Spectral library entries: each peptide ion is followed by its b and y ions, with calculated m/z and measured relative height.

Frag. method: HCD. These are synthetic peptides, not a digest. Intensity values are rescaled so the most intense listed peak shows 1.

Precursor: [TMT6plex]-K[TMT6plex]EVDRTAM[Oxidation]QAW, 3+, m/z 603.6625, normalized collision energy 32
205.097|1.00 y1
276.134|0.49 y2
294.218|0.12 b1^2
358.739|0.39 b2^2
408.273|0.11 b3^2
465.787|0.72 b4^2
543.837|0.14 b5^2
594.361|0.09 b6^2
629.880|0.28 b7^2
703.397|0.60 b8^2
767.427|0.86 b9^2
802.945|0.91 b10^2
879.414|0.21 y7
930.566|0.14 b4
1093.510|0.09 y9

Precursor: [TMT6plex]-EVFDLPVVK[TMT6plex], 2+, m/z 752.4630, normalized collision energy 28
359.213|0.32 b1
376.276|0.38 y1
458.281|0.30 b2
475.344|0.18 y2
574.413|0.04 y3
605.350|0.13 b3
671.465|0.75 y4
720.377|1.00 b4
784.549|0.67 y5
833.461|0.48 b5
899.576|0.11 y6
930.513|0.03 b6
1029.582|0.07 b7
1046.645|0.14 y7
1128.650|0.07 b8
1145.713|0.09 y8

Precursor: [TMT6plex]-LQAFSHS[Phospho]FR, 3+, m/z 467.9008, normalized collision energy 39
175.119|0.33 y1
313.626|0.10 y4^2
322.187|0.22 y2
343.254|0.50 b1
357.142|0.04 y5^2
471.313|1.00 b2
542.350|0.72 b3
689.418|0.13 b4
776.450|0.10 b5

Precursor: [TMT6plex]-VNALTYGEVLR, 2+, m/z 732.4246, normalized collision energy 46
175.119|1.00 y1
288.203|0.12 y2
329.239|0.39 b1
387.271|0.17 y3
443.282|0.55 b2
514.319|0.62 b3
573.336|0.11 y5
627.403|0.40 b4
728.450|0.33 b5
736.399|0.11 y6
837.446|0.08 y7
891.514|0.05 b6
948.535|0.12 b7
950.531|0.05 y8
1021.568|0.04 y9
1077.578|0.04 b8
1135.611|0.07 y10

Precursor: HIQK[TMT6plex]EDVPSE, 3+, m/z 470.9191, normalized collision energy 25
148.060|0.13 y1
235.092|0.03 y2
251.150|0.03 b2
332.145|0.24 y3
368.737|0.01 b4^2
433.258|0.01 b5^2
490.772|0.32 b6^2
540.306|1.00 b7^2
588.832|0.02 b8^2
632.348|0.15 b9^2

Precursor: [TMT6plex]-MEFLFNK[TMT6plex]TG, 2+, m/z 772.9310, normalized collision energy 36
361.211|0.48 b1
490.253|0.98 b2
534.345|0.32 y3
637.322|1.00 b3
648.388|0.58 y4
684.891|0.29 b7^2
735.415|0.10 b8^2
750.406|0.99 b4
795.456|0.70 y5
897.474|0.50 b5
908.540|0.38 y6
1011.517|0.29 b6
1055.609|0.44 y7
1184.651|0.39 y8

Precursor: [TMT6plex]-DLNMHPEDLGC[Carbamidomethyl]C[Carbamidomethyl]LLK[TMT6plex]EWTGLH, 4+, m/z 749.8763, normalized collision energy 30
156.077|1.00 y1
269.161|0.08 y2
326.182|0.19 y3
345.197|0.05 b1
420.715|0.43 b5^2
427.230|0.13 y4
533.763|0.10 b7^2
550.309|0.04 y7^2
572.324|0.23 b3
591.277|0.24 b8^2
606.851|0.03 y8^2
613.309|0.10 y5
647.819|0.17 b9^2
676.329|0.12 b10^2
703.365|0.64 b4
719.694|0.71 y16^3
742.352|0.09 y6
743.408|0.07 y10^2
752.384|0.28 b15^3
756.345|0.09 b11^2
765.380|0.07 y17^3
795.399|0.37 b16^3
823.423|0.05 y11^2
836.360|0.09 b12^2
840.424|0.54 b5
851.934|0.22 y12^2
857.425|0.13 b17^3
891.108|0.16 b18^3
892.902|0.12 b13^2
908.476|0.16 y13^2
910.115|0.42 b19^3
947.809|0.41 b20^3
949.444|0.05 b14^2
965.989|0.18 y14^2
1030.511|0.08 y15^2
1079.037|0.60 y16^2
1099.610|0.05 y7

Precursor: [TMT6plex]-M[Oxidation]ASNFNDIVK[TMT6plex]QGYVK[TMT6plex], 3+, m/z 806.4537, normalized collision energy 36
376.276|0.74 y1
377.206|0.18 b1
448.243|0.08 b2
475.344|0.33 y2
535.275|0.05 b3
590.876|0.46 y6^2
638.407|0.19 y3
640.411|0.31 y7^2
649.318|0.09 b4
695.429|0.72 y4
696.953|1.00 y8^2
754.466|0.11 y9^2
796.386|0.04 b5
797.937|0.15 b10^2
811.488|0.11 y10^2
823.488|0.53 y5
861.966|0.07 b11^2
885.022|0.13 y11^2
890.477|0.06 b12^2
910.429|0.03 b6
942.043|0.22 y12^2
972.008|0.04 b13^2
985.559|0.23 y13^2
1021.078|0.47 y14^2
1025.456|0.19 b7
1138.540|0.05 b8
1180.745|0.27 y6
1237.608|0.02 b9
1279.814|0.14 y7
1392.898|0.04 y8
1507.925|0.03 y9
1594.866|0.01 b10
1621.968|0.03 y10